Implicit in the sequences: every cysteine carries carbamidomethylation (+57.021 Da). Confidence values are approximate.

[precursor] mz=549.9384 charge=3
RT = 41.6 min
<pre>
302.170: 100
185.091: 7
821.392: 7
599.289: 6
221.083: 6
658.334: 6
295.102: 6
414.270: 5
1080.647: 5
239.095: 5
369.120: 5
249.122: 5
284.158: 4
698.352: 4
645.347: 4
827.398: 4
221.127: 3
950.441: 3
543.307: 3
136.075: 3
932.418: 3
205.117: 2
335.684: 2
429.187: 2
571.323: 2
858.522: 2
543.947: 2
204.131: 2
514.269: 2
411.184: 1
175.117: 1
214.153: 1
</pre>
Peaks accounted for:
ion	m/z
immonium Y	136.08
y2	204.13
b4-18	411.18
y4	414.27
b4	429.19
y5	543.31
b6	599.29
y6	658.33
b7	698.35
y7	821.39
b8	827.40
y8-18	932.42
y8	950.44
Putative peptide: SGHFIGVEYDEPLGK
Estimated confidence: high, 99%
Mods: none
Intensity explained: 23%
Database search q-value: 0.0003
Protein: LD45244p (Tbcb, Q7K1S6)
Position in protein: 215-229
Organism: Drosophila melanogaster
Residues whose order the peaks leave open: S1-F4, I5-G6, P12-L13, G14-K15

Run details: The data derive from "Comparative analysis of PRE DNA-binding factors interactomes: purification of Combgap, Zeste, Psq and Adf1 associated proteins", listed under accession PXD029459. The specimen is from Drosophila melanogaster. Conditions of this sample: strain: S2 cells; material: nuclear extract; extract: immunoprecipitation eluate. The digest was prepared with trypsin. Spectra were acquired on Orbitrap Fusion Lumos.